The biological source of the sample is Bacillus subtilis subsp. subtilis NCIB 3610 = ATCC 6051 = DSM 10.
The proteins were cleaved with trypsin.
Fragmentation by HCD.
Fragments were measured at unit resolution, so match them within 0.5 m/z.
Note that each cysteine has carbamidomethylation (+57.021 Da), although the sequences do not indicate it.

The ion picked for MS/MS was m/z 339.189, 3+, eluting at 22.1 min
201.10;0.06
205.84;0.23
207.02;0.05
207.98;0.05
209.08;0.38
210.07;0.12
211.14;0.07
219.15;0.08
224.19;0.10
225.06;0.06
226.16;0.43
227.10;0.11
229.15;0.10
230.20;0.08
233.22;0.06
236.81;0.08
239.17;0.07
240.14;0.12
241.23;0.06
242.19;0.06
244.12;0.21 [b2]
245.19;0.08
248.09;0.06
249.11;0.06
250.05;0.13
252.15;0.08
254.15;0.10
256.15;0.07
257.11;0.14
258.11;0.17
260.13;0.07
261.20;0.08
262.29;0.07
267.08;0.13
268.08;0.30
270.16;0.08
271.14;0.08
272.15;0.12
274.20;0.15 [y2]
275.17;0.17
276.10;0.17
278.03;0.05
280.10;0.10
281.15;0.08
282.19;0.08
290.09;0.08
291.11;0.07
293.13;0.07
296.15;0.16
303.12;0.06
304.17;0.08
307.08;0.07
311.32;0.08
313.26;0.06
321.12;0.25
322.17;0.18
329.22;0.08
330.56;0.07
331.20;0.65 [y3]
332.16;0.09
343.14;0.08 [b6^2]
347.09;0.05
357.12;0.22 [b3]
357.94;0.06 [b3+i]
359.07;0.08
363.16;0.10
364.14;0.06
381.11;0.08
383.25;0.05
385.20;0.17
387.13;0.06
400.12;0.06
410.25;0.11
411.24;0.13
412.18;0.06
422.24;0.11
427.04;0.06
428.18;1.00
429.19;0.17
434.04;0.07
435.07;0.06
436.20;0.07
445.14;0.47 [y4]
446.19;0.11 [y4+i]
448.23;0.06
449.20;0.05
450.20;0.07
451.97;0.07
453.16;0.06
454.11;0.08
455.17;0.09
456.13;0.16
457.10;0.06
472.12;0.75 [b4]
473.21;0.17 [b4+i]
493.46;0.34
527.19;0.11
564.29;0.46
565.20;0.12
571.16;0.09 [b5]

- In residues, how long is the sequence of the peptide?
  Number of residues: 9.

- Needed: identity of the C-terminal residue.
  Residue: arginine (R).

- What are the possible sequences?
  DKLDVNGVR (prob. 0.98)

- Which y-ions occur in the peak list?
  y2, y3 and y4.

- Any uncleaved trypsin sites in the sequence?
  The chain stayed uncut after K2, which makes 1.